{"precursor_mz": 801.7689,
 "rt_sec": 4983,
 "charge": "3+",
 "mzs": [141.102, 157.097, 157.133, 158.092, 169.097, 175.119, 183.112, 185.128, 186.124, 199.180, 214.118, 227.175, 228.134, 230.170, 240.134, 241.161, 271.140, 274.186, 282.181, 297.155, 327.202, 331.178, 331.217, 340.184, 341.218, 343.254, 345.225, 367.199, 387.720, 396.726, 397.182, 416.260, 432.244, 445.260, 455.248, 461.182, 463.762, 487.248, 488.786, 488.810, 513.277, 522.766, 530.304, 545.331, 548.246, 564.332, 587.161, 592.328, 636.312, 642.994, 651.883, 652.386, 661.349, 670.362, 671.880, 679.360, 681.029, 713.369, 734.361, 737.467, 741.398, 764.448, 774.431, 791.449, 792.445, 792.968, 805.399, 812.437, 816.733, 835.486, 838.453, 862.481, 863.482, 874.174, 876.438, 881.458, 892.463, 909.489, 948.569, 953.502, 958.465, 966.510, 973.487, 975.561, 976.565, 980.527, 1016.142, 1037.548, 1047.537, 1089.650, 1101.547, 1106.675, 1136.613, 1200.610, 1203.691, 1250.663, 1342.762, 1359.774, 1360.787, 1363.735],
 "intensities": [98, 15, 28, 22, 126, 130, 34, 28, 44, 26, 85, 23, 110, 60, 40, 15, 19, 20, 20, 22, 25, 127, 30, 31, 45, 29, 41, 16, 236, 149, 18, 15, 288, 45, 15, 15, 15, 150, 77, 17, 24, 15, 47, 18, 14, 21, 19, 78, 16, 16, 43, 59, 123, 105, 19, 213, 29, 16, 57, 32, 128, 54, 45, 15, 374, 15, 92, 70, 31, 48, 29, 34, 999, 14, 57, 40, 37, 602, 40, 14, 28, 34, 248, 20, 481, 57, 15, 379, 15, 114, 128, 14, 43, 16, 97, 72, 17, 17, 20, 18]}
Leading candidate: [TMT6plex]-TNFSLAILNVGAPAAGM[Oxidation]NAAVR - firm
Modified residues: a TMT 6/10/11-plex tag on the N-terminus and oxidation on M17
Chemical formula: C102[13C]4H176N29[15N]O31S
Theoretical neutral mass: 2402.2943 Da
Mass error: -3.9 ppm
Explained intensity: 78%
Backbone bonds with an ion: 20 of 21
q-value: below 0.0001
Source protein: ATP-dependent 6-phosphofructokinase (PFKL, A0A9L0S0F5)
Order not fixed by the main ion series: G16-M17
Matched peaks: 141.102 = internal AP-CO; 157.097 = internal VG; 157.133 = internal LA-CO; 158.092 = y1-NH3; 169.097 = internal AP; 175.119 = y1; 185.128 = internal LA; 186.124 = internal NV-CO; 199.180 = internal IL-CO; 214.118 = internal NV; 227.175 = internal IL; 228.134 = internal LN; 230.170 = whole tag; 240.134 = internal APA; 271.140 = internal NVG; 274.186 = y2; 297.155 = internal GAPA; 327.202 = internal LNV; 331.217 = b1; 341.218 = internal ILN; 345.225 = y3; 416.260 = y4; 445.260 = b2; 455.248 = y10-CH4SO++; 487.248 = y10++; 513.277 = y5-NH3; 522.766 = y11++; 530.304 = y5; 564.332 = a3; 592.328 = b3; 661.349 = b4-H2O; 670.362 = y7-CH4SO; 679.360 = b4; 734.361 = y7; 741.398 = y8-CH4SO; 764.448 = a5; 774.431 = b5-H2O; 792.445 = b5; 805.399 = y8; 812.437 = y9-CH4SO; 835.486 = a6; 863.482 = b6; 876.438 = y9; 909.489 = y10-CH4SO; 948.569 = a7; 973.487 = y10; 976.565 = b7; 980.527 = y11-CH4SO; 1037.548 = y12-CH4SO; 1089.650 = b8; 1101.547 = y12; 1136.613 = y13-CH4SO; 1200.610 = y13; 1203.691 = b9; 1250.663 = y14-CH4SO; 1342.762 = b11-NH3; 1359.774 = b11; 1360.787 = b11 13C; 1363.735 = y15-CH4SO

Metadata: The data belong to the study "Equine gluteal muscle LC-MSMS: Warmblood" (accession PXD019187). Species: Equus caballus. The sample: strain: Warmblood; material: gluteus medius muscle; mixed groups: myofibrillar myopathy and control horses in one TMT10 set; extract: RIPA buffer protein extract, tryptic peptides. The sample was digested using trypsin. Measured on Q Exactive HF.